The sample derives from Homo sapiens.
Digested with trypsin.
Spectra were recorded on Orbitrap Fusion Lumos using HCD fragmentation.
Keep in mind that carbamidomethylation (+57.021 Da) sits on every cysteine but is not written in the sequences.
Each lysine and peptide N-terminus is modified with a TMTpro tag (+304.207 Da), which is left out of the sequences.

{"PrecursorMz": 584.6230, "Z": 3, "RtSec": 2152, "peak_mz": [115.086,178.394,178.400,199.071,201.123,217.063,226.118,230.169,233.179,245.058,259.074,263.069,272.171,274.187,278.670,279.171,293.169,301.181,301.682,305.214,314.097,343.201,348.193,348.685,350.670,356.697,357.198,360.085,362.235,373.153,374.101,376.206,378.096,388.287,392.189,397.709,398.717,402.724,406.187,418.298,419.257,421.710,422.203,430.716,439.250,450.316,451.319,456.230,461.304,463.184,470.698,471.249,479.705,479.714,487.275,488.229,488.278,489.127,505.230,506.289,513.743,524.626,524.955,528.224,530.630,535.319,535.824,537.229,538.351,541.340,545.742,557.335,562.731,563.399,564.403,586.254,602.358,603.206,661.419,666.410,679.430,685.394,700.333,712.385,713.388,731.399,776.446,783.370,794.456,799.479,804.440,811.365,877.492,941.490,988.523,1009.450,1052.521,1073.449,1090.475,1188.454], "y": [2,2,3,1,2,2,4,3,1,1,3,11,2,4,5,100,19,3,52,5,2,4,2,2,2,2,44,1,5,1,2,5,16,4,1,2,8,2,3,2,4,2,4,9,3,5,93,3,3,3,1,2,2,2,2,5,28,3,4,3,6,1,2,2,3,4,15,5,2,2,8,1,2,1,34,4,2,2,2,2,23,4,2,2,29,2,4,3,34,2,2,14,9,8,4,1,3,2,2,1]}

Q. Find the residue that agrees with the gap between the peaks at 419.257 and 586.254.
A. The gap comes to 166.997. The residue that fits is serine (S) with phosphorylation, residue mass 166.998.

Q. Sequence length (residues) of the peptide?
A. 10 amino acid residues.

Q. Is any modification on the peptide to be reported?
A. Yes. Modification(s): phosphorylation on S3 and oxidation on M6.

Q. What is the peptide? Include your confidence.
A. GGS(ph)PQM(ox)DDIK
Posterior probability: 99%

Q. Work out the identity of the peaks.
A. 451.319 [y1 +K] | 564.403 [y2 +I] | 679.430 [y3 +D] | 794.456 [y4 +D] | 941.490 [y5 +M(ox)] | 471.249 [y5^2] | 362.235 [b1 +G] | 419.257 [b2 +G] | 586.254 [b3 +S(ph)] | 811.365 [b5 +PQ] | 1188.454 [b8 +M(ox)DD] | 661.419 [y3-H2O] | 776.446 [y4-H2O] | 877.492 [y5-CH4SO] | 439.250 [y5-CH4SO^2] | 1052.521 [y6-NH3] | 488.278 [b3-H3PO4] | 713.388 [b5-H3PO4] | 1090.475 [b8-H3PO4] | 783.370 [a5] | 373.153 [int(PQM(ox))] | 378.096 [int(M(ox)DD)] | 603.206 [int(PQM(ox)DD)] | 305.214 [cleaved tag]

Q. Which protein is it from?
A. Translation initiation factor eIF2B subunit epsilon (EIF2B5, Q13144), residues 542 to 551.

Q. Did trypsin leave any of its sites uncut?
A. Count: 0.